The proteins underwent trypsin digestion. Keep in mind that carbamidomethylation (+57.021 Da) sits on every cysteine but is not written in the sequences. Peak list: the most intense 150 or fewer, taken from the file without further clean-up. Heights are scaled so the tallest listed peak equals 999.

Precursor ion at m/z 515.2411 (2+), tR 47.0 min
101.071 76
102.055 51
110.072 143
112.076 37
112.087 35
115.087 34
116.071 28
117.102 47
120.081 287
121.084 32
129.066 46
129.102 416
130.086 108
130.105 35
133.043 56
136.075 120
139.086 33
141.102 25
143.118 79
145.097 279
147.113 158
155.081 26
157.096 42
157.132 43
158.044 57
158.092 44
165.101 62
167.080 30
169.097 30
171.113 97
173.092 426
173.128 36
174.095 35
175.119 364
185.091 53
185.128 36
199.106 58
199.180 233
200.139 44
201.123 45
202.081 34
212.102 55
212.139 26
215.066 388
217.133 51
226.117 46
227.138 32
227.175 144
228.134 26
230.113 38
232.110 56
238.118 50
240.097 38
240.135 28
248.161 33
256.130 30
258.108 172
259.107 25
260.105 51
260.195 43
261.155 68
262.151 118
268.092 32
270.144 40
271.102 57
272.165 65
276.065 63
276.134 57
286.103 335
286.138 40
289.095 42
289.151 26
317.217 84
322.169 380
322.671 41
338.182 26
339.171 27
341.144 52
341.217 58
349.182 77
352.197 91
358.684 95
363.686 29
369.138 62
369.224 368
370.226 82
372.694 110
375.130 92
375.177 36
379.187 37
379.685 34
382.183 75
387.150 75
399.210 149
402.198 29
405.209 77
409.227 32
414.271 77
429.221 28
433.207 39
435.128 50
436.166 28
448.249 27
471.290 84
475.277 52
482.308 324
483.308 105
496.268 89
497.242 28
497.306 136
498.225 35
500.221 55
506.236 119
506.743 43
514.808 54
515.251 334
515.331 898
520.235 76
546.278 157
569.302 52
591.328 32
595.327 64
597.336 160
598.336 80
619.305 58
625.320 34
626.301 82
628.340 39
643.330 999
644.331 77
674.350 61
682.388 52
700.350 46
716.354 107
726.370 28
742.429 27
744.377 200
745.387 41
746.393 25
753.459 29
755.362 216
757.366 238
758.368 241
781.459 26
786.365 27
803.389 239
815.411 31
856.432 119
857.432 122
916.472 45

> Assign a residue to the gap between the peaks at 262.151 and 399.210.
Gap: 137.059 | Match: histidine (H) | Residue mass: 137.059

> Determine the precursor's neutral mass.
1028.468 Da, where the mass equals 2 times (m/z − 1.00728).

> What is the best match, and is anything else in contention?
1. (fo)-EGATPFHSR (strong)

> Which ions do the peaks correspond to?
102.055: imm E; 110.072: imm H; 112.087: imm R-NH3; 120.081: imm F; 121.084: imm F M+1; 158.044: b(1); 158.092: y(1)-NH3; 175.119: y(1); 212.102: int(GAT-H2O); 215.066: b(2); 230.113: int(GAT); 258.108: a(3); 262.151: y(2); 268.092: b(3)-H2O; 270.144: int(ATP); 286.103: b(3); 322.169: y(5)^2+; 322.671: y(5)^2+ M+1; 363.686: y(6)-H2O^2+; 369.138: b(4)-H2O; 372.694: y(6)^2+; 382.183: y(3)-NH3; 387.150: b(4); 399.210: y(3); 506.236: p-H2O^2+; 506.743: p-H2O^2+ M+1; 546.278: y(4); 625.320: y(5)-H2O; 626.301: y(5)-NH3; 643.330: y(5); 644.331: y(5) M+1; 726.370: y(6)-H2O; 744.377: y(6); 745.387: y(6) M+1; 746.393: y(6) M+2; 815.411: y(7)

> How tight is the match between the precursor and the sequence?
Using the theoretical m/z of 515.2411, one obtains an error of +0.1 ppm.

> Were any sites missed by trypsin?
None present.

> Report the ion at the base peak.
Ion y(5) is the peak at m/z 643.330: the last 5 residues (PFHSR), charge 1+.